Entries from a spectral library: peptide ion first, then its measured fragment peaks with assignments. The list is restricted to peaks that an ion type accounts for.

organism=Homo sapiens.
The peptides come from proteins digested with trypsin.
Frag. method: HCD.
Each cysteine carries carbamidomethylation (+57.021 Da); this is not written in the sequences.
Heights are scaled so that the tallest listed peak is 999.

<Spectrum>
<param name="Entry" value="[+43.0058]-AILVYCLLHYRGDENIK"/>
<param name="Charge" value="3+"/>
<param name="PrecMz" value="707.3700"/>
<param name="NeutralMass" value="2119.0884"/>
<peak_mz>147.11 185.16 199.18 200.14 213.16 227.18 228.13 313.22 341.22 440.29 497.75 503.28 566.28 593.97 622.82 631.66 669.36 679.36 759.38 840.91 873.94 881.94 890.45 938.48 938.98 946.99 994.50 1003.53 1131.56</peak_mz>
<abundance>45 69 39 111 43 44 784 59 518 128 37 74 111 49 70 94 33 66 262 999 42 46 845 35 45 603 51 53 65</abundance>
<ion>"y1" "int. LV-CO" "int. IL-CO" "a2" "int. LV" "int. IL" "b2" "a3" "b3" "b4" "y8^2+" "y4" "y9^2+" "y14^3+" "y10^2+" "y15^3+" "y16^3+" "y11^2+" "y12^2+" "y13^2+" "b14^2+" "y14-NH3^2+" "y14^2+" "y15-NH3^2+" "y15-NH3^2+ isotope" "y15^2+" "y8" "y16^2+" "y9"</ion>
</Spectrum>
Chance of being right: 0.99

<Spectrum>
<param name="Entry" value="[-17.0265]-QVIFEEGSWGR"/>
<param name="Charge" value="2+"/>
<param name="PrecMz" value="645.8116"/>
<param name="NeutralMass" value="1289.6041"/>
<peak_mz>120.08 175.12 183.11 232.14 233.17 249.12 259.09 261.16 277.12 296.20 324.19 390.20 406.16 418.22 443.27 471.26 484.22 505.25 562.28 600.31 673.31 691.32 802.35 820.36 967.43</peak_mz>
<abundance>694 71 46 193 121 201 45 99 435 100 354 76 128 149 55 137 61 123 784 51 105 999 149 890 565</abundance>
<ion>"imm F" "y1" "a2" "y2" "int. IF-CO" "int. FE-CO" "int. EE" "int. IF" "int. FE" "a3" "b3" "int. IFE" "int. FEE" "y3" "a4" "b4" "y8^2+" "y4" "y5" "b5" "y6-H2O" "y6" "y7-H2O" "y7" "y8"</ion>
</Spectrum>
Chance of being right: 0.99

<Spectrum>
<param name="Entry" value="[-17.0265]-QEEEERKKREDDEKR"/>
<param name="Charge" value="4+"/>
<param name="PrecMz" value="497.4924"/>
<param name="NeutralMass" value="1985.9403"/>
<peak_mz>175.12 207.63 213.09 216.63 241.08 303.21 432.26 453.92 465.23 480.89 492.99 493.24 539.95 547.28 582.96 625.98 769.35 769.85</peak_mz>
<abundance>422 649 290 227 358 352 145 326 97 121 351 400 623 172 999 154 101 152</abundance>
<ion>"y1" "y3-H2O^2+" "a2" "y3^2+" "b2" "y2" "y3" "y10^3+" "y7-H2O^2+" "b11^3+" "precursor-H2O^4+" "precursor-NH3^4+" "y12^3+" "y4" "y13^3+" "y14^3+" "b12-H2O^2+" "b12-NH3^2+"</ion>
</Spectrum>
Chance of being right: 0.99

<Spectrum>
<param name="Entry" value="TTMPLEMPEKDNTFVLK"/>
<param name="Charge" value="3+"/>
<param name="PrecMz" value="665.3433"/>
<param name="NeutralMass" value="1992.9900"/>
<peak_mz>120.08 129.10 130.09 147.11 175.11 183.15 185.09 203.10 211.15 243.14 249.12 260.20 316.14 340.19 471.23 554.30 595.83 661.35 721.43 782.41 830.94 836.46 896.46 1190.65 1321.70</peak_mz>
<abundance>323 698 795 367 411 629 841 488 426 177 104 334 245 999 437 195 477 312 97 320 875 184 246 899 137</abundance>
<ion>"imm F" "y1-H2O" "y1-NH3" "y1" "a2" "int. PL-CO" "b2-H2O" "b2" "int. PL" "int. LE" "int. TF" "y2" "b3-H2O" "int. PLE" "int. MPLE" "y14^3+" "y10^2+" "y11^2+" "y6" "y13^2+" "y14^2+" "y7" "y15^2+" "y10" "y11"</ion>
</Spectrum>
Chance of being right: 0.99